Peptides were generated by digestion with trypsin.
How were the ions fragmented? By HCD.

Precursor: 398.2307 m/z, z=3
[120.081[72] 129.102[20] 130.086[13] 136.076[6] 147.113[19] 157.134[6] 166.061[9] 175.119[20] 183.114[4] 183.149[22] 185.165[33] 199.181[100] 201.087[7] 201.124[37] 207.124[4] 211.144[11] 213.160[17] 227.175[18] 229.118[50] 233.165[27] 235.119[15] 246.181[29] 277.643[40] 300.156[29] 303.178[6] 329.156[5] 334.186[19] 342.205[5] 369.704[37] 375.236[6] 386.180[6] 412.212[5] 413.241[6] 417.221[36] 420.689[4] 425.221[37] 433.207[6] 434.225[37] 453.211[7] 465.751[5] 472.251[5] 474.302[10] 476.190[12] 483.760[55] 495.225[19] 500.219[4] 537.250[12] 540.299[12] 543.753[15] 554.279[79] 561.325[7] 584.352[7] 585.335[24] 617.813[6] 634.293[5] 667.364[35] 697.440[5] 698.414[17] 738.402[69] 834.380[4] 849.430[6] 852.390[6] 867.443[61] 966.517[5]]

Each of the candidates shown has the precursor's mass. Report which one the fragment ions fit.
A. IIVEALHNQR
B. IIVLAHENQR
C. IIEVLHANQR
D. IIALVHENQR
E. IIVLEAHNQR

Answer: A
The b and y ion matches total 15 for A, 9 for B, 9 for C, 7 for D and 11 for E.

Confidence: secure
Matched peaks:
mz,ion
175.119,y1+
185.165,internal-IV-CO
199.181,a2+
201.087,internal-EA
201.124,internal-VE-CO
213.160,internal-IV
227.175,b2+
229.118,internal-VE
277.643,y4++
300.156,internal-VEA
303.178,y2+
334.186,y5++
342.205,internal-IVE
369.704,y6++
413.241,internal-IVEA
417.221,y3+
425.221,y7-H2O++
434.225,y7++
483.760,y8++
537.250,y4-NH3+
540.299,y9++
554.279,y4+
667.364,y5+
738.402,y6+
849.430,y7-H2O+
867.443,y7+
966.517,y8+